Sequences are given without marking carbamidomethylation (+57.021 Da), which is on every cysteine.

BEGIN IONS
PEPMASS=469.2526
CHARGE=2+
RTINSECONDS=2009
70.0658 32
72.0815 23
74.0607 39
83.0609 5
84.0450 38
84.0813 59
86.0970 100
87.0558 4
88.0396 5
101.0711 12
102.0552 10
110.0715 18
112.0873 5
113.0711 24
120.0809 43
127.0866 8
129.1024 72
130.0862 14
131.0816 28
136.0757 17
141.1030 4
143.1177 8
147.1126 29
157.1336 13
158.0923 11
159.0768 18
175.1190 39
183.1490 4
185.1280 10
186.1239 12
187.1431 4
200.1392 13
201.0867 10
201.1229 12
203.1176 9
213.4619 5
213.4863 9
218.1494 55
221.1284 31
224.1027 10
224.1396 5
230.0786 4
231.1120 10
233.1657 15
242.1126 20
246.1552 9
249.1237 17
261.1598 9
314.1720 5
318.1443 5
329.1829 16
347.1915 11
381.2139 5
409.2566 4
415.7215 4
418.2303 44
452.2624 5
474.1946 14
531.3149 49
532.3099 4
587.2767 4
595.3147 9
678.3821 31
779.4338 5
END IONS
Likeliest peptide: ASTFIAEAK (0.99)
PTMs: none | Mass error: -1.1 ppm | Matched intensity: 71% | Bonds covered: 7 of 8 | From protein: Malate dehydrogenase (DPMN_015917, A0A9D4S426) | Position in protein: 177-185 | Neutral mass: 936.491 Da
Annotated peaks: 74.06 -> T immonium | 84.05 -> E-18 immonium | 84.08 -> K-17 immonium | 86.10 -> L/I immonium | 102.06 -> E immonium | 120.08 -> F immonium | 129.10 -> y1-18 | 130.09 -> y1-17 | 131.08 -> a2 | 147.11 -> y1 | 157.13 -> int IA-28 | 159.08 -> b2 | 185.13 -> int IA | 200.14 -> y2-18 | 201.09 -> int AE | 201.12 -> y2-17 | 218.15 -> y2 | 221.13 -> int TF-28 | 231.11 -> int TF-18 | 233.17 -> int FI-28 | 242.11 -> b3-18 | 249.12 -> int TF | 261.16 -> int FI | 314.17 -> int IAE | 329.18 -> y3-18 | 347.19 -> y3 | 381.21 -> y7-18^2 | 418.23 -> y4 | 531.31 -> y5 | 678.38 -> y6 | 779.43 -> y7

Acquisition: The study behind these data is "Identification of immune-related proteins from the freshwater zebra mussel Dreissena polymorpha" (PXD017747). This one is from Dreissena polymorpha. The digestion used trypsin. The experiment used Q Exactive HF as its mass spectrometer.